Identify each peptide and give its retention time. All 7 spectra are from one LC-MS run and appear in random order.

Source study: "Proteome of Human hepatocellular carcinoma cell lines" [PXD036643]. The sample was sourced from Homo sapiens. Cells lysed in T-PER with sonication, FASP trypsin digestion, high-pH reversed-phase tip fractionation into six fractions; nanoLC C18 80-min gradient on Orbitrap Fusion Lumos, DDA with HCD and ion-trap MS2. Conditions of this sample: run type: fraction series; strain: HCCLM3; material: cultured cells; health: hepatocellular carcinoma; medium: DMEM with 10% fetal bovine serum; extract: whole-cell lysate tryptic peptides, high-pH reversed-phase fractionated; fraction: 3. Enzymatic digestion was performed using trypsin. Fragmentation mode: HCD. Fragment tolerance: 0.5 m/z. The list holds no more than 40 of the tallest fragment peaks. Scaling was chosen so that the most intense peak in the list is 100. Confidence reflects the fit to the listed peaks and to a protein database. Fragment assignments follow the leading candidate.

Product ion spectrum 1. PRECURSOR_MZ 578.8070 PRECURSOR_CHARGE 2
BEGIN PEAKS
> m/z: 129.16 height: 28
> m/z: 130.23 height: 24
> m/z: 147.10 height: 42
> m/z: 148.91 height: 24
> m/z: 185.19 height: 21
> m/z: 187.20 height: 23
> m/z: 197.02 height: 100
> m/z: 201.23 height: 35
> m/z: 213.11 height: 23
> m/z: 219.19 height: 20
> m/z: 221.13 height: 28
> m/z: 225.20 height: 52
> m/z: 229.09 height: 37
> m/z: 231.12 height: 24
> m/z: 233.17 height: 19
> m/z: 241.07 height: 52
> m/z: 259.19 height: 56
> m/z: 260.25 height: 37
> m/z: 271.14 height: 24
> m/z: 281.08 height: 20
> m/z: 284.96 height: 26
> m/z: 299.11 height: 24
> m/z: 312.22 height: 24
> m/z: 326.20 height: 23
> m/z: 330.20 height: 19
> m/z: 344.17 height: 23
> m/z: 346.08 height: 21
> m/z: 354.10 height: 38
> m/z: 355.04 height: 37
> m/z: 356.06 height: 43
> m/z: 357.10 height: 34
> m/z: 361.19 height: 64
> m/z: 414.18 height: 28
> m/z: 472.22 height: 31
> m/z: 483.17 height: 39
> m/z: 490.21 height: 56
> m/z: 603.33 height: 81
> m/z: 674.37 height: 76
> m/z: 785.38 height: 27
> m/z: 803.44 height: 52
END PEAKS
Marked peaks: 147.10 y1 +K; 361.19 y3 +TL; 490.21 y4 +E; 603.33 y5 +L; 674.37 y6 +A; 803.44 y7 +E; 225.20 b2 +(-17.03)-QL; 354.10 b3 +E; 483.17 b4 +E; 129.16 y1-H2O; 344.17 y3-NH3; 785.38 y7-H2O; 197.02 a2; 326.20 a3
Possible sequences:
#1 (-17.03)-QLEEALETLK 0.99
Retention time: 74.3 min

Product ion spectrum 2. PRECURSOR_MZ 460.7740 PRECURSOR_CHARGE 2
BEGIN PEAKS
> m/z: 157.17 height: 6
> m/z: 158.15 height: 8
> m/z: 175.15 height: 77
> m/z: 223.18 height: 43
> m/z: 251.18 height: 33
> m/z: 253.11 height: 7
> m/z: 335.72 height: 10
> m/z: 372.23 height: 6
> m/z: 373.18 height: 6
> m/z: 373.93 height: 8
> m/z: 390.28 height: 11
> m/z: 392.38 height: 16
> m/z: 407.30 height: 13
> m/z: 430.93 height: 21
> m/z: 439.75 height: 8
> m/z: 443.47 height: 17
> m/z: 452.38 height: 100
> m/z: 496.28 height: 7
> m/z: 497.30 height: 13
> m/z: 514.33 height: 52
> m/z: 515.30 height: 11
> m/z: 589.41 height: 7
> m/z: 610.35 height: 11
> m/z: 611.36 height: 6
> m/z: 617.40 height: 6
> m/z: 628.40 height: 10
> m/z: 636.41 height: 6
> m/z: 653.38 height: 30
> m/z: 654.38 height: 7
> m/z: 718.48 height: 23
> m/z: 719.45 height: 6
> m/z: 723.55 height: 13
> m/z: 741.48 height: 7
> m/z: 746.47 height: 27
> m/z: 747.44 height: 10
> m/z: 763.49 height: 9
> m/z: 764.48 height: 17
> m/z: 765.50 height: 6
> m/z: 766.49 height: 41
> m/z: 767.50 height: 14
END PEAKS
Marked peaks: 175.15 y1 +R; 514.33 y4 +PLE; 335.72 y5^2 +R; 392.38 y6^2 +L; 251.18 b2 +HL; 407.30 b3 +R; 617.40 b5 +PL; 746.47 b6 +E; 373.93 b6^2; 157.17 y1-H2O; 158.15 y1-NH3; 496.28 y4-H2O; 497.30 y4-NH3; 653.38 y5-NH3; 766.49 y6-NH3; 390.28 b3-NH3; 223.18 a2; 589.41 a5; 718.48 a6; 515.30 y4 13C; 654.38 y5-NH3 13C; 747.44 b6 13C; 767.50 y6-NH3 13C
Possible sequences:
#1 HLRPLER 0.99
Retention time: 13.2 min

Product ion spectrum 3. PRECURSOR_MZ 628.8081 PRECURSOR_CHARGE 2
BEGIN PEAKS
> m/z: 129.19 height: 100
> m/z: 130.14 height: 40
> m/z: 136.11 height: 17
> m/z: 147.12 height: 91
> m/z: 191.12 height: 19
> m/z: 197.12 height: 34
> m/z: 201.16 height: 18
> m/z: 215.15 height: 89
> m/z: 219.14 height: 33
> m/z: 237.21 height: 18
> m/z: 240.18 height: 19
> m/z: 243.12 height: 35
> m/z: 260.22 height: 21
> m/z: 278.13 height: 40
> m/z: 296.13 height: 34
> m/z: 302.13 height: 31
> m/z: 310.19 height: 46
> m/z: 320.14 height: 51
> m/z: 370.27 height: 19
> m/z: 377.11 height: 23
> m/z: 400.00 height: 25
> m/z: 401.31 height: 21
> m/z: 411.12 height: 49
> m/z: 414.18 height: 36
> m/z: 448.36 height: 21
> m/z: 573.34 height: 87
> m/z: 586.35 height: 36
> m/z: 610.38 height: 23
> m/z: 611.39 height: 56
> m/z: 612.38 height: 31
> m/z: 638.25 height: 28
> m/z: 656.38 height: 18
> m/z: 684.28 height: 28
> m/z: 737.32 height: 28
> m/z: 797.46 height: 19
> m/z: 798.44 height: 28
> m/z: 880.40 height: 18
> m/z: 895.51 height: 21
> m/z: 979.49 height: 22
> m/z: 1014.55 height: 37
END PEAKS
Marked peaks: 147.12 y1 +K; 278.13 y2 +M; 377.11 y3 +V; 573.34 y5 +PV; 797.46 y7 +SH; 1014.55 y9 +GC(+57.02); 243.12 b2 +LE; 684.28 b6; 880.40 b8 +PV; 979.49 b9 +V; 129.19 y1-H2O; 260.22 y2-H2O; 215.15 a2
Possible sequences:
#1 LEGC(+57.02)SHPVVMK 0.99
Retention time: 20.8 min

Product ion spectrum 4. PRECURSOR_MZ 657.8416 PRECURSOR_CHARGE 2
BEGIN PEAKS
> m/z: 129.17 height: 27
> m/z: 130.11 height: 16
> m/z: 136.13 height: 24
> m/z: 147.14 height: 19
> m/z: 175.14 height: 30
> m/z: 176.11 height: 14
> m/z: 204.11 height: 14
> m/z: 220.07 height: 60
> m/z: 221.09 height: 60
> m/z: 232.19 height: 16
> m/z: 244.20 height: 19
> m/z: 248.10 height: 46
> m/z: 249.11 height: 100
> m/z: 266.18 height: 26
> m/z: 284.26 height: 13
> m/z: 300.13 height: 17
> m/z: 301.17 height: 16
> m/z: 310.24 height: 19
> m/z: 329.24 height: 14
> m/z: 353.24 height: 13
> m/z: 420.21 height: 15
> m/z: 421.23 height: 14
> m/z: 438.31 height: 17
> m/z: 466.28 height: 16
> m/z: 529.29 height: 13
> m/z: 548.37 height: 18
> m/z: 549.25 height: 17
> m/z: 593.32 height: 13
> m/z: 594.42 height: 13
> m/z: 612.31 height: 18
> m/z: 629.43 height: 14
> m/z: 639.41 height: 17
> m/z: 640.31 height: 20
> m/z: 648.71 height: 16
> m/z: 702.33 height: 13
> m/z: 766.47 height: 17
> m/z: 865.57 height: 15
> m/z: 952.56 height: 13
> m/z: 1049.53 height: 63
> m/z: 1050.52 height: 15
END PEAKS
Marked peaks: 147.14 y1 +K; 310.24 y2 +Y; 438.31 y3 +Q; 766.47 y6 +SLQ; 865.57 y7 +V; 952.56 y8 +S; 1049.53 y9 +P; 266.18 b2 +QH; 129.17 y1-H2O; 420.21 y3-H2O; 548.37 y4-H2O; 248.10 b2-H2O; 249.11 b2-NH3; 648.71 prec-H2O^2; 136.13 imm(Y); 1050.52 y9 13C
Possible sequences:
#1 QHPSVSLQQYK 0.99
Retention time: 26.1 min

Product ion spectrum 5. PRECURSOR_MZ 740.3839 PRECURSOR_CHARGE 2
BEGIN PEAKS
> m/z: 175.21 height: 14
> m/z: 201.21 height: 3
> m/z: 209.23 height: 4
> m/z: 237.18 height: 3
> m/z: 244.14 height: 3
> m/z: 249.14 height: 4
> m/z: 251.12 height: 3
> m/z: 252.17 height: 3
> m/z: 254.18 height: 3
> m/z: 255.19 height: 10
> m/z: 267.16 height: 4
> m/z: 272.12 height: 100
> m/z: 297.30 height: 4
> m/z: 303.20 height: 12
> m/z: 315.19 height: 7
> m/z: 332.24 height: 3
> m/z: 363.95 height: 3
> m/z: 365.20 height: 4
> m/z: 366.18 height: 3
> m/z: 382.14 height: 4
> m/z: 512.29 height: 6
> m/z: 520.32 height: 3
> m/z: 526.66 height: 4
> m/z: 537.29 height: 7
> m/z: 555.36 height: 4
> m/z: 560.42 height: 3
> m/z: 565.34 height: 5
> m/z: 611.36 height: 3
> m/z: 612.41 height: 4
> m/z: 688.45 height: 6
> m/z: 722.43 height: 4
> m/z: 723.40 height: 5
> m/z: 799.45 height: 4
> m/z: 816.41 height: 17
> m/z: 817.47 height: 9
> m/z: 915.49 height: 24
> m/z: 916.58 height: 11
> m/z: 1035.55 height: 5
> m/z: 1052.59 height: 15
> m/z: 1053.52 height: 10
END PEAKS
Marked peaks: 175.21 y1 +R; 303.20 y2 +Q; 560.42 y4 +QE; 688.45 y5 +Q; 816.41 y6 +Q; 915.49 y7 +V; 1052.59 y8 +H; 201.21 b2 +LS; 315.19 b3 +N; 565.34 b5 +LH; 799.45 y6-NH3; 1035.55 y8-NH3; 297.30 b3-H2O; 537.29 a5; 817.47 y6 13C; 916.58 y7 13C; 1053.52 y8 13C
Possible sequences:
#1 LSNLHVQQQEQR 0.99
Retention time: 18.5 min

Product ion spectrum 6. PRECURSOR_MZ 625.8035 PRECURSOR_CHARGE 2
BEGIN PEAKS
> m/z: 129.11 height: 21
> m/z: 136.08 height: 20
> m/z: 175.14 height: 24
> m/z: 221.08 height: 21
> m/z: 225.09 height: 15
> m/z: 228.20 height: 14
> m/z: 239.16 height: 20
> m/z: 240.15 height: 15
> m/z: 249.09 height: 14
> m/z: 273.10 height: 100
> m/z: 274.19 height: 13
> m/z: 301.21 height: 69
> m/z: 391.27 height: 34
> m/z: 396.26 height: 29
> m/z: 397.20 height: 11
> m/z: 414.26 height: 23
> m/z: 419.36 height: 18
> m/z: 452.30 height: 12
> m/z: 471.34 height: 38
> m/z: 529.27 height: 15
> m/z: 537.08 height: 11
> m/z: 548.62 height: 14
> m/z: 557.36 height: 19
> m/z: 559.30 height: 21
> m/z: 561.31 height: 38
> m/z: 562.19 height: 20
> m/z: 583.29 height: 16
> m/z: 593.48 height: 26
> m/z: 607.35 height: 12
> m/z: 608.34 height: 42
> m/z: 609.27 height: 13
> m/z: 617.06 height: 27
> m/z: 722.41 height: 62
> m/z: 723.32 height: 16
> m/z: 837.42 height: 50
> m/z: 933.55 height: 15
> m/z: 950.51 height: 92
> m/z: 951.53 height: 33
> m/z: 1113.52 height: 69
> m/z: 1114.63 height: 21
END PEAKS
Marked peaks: 175.14 y1 +R; 471.34 y5; 608.34 y6 +H; 722.41 y7 +N; 837.42 y8 +D; 950.51 y9 +L; 1113.52 y10 +Y; 557.36 y10^2; 301.21 b2 +HY; 529.27 b4 +LD; 228.20 y2-H2O; 933.55 y9-NH3; 273.10 a2; 396.26 b3-H2O or y4-H2O; 414.26 b3 or y4; 419.36 y8^2 or b7^2; 617.06 prec-H2O^2; 136.08 imm(Y); 609.27 y6 13C; 723.32 y7 13C; 951.53 y9 13C; 1114.63 y10 13C
Possible sequences:
#1 HYLDNHGPAAR 0.99
Retention time: 14.4 min

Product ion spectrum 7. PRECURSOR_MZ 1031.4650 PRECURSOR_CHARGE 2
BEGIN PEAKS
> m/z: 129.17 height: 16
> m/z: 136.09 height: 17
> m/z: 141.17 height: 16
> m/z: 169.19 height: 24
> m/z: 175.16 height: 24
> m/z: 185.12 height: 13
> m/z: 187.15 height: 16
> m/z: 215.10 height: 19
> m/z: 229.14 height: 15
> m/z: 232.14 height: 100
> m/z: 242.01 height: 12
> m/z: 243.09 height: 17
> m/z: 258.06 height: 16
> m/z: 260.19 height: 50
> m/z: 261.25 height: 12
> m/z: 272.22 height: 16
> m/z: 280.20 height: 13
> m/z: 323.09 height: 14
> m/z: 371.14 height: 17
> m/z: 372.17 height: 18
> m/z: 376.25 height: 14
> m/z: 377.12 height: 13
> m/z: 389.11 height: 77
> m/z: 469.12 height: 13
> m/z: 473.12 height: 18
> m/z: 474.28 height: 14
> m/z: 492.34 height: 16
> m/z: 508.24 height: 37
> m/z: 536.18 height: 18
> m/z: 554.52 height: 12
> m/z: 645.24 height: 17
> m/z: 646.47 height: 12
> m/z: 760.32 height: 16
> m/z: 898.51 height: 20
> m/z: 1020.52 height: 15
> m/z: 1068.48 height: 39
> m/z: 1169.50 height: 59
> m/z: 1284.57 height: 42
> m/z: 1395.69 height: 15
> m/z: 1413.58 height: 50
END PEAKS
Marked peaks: 175.16 y1 +R; 508.24 y4 +GLY; 898.51 y7 +C(+57.02)TE; 1068.48 y9 +GL; 1169.50 y10 +T; 1284.57 y11 +D; 1413.58 y12 +E; 260.19 b2 +C(+57.02)V; 389.11 b3 +E; 536.18 b4 +F; 1395.69 y12-H2O; 242.01 b2-H2O; 243.09 b2-NH3; 371.14 b3-H2O; 760.32 b6-H2O; 232.14 a2; 136.09 imm(Y)
Possible sequences:
#1 C(+57.02)VEFIEDTGLC(+57.02)TEGLYR 0.99
Retention time: 67.4 min